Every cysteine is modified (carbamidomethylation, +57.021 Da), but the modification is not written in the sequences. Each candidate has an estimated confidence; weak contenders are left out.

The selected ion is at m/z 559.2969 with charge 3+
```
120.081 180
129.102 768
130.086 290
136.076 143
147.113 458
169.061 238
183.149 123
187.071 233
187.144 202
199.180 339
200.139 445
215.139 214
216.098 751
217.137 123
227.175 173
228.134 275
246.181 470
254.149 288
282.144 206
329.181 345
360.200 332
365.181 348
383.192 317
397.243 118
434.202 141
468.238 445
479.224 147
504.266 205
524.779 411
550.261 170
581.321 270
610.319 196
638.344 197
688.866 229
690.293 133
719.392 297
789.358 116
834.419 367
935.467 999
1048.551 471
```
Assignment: EGLTNLLTDSKEEVK (prob. 99%)
Elemental formula: C71H122N18O28
Mass error: +0.8 ppm
Matched intensity: 83%
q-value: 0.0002
Source protein: non-specific protein-tyrosine kinase (Cthe_1363, A3DF66)
Protein's organism: Acetivibrio thermocellus
Ions assigned: 129.102: y1-18, 130.086: y1-17, 147.113: y1, 169.061: b2-18, 187.071: b2, 187.144: LT-28 internal, 199.180: LL-28 internal, 200.139: NL-28 internal, 215.139: LT internal, 216.098: TN internal, 227.175: LL internal, 228.134: NL internal, 246.181: y2, 282.144: b3-18, 329.181: LTN internal, 360.200: y6^2+, 383.192: b4-18, 468.238: y8^2+, 504.266: y4, 524.779: y9^2+, 581.321: y10^2+, 610.319: b6-18, 638.344: y11^2+, 688.866: y12^2+, 719.392: y6, 834.419: y7, 935.467: y8, 1048.551: y9

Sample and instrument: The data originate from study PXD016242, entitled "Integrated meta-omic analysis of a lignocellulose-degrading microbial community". Sample conditions: organism: SEM1b microbial consortium (Ruminiclostridium thermocellum, Coprothermobacter proteolyticus, Methanothermobacter thermautotrophicus and others); material: cells from culture; medium: spruce cellulose medium; time: 13 h. Digestion: trypsin. Fragment spectra were generated by HCD and measured on Q Exactive.